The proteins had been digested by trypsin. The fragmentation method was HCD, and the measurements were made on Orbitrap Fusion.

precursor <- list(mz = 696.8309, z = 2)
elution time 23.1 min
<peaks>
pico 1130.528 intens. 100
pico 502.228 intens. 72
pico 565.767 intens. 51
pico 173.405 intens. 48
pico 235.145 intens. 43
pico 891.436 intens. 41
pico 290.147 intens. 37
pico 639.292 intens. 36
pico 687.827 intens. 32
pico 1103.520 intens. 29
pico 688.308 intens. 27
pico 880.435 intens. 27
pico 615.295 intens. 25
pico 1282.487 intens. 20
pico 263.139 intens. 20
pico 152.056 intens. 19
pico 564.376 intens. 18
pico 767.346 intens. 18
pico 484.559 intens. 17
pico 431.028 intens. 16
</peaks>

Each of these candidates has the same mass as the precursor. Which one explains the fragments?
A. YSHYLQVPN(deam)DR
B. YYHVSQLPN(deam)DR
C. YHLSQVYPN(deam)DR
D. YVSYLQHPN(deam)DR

Chosen: D (YVSYLQHPN(deam)DR). Totals of matched b and y ions: 5 for A, 5 for B, 5 for C and 11 for D.

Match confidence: 99%
Matched peaks:
290.15 y2
502.23 y4
639.29 y5
767.35 y6
880.44 y7
1130.53 y9
565.77 y9^2
615.30 y10^2
263.14 b2
891.44 b7
1103.52 b9
235.15 a2
687.83 parent-H2O^2